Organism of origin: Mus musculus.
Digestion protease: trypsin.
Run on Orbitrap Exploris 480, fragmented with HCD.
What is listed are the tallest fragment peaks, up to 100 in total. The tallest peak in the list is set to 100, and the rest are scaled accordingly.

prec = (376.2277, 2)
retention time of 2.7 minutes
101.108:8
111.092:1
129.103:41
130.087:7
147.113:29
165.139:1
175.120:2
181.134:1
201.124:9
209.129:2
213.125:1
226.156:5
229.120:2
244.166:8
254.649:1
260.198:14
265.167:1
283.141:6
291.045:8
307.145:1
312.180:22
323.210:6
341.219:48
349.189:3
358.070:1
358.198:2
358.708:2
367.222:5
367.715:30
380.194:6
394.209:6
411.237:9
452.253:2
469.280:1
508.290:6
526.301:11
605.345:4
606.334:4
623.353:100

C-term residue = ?
Lysine, symbol K.

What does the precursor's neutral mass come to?
The calculation (m/z − 1.00728) × 2 returns 750.441 Da.

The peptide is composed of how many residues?
Peptide length = 7 residues.

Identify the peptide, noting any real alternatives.
KPGQPPK (confidence 0.99)

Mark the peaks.
  101.108 a1+
  129.103 y1-H2O+
  130.087 y1-NH3+
  147.113 y1+
  209.129 b2-NH3+
  226.156 b2+
  244.166 y2+
  254.649 b5++
  265.167 b3-H2O+
  283.141 int(PGQ)
  312.180 y6++
  323.210 y3-H2O+
  341.219 y3+
  367.222 parent-H2O++
  367.715 parent-NH3++
  380.194 int(PGQP)
  394.209 b4-NH3+
  411.237 b4+
  452.253 y4-NH3+
  469.280 y4+
  508.290 b5+
  526.301 y5+
  605.345 b6+
  623.353 y6+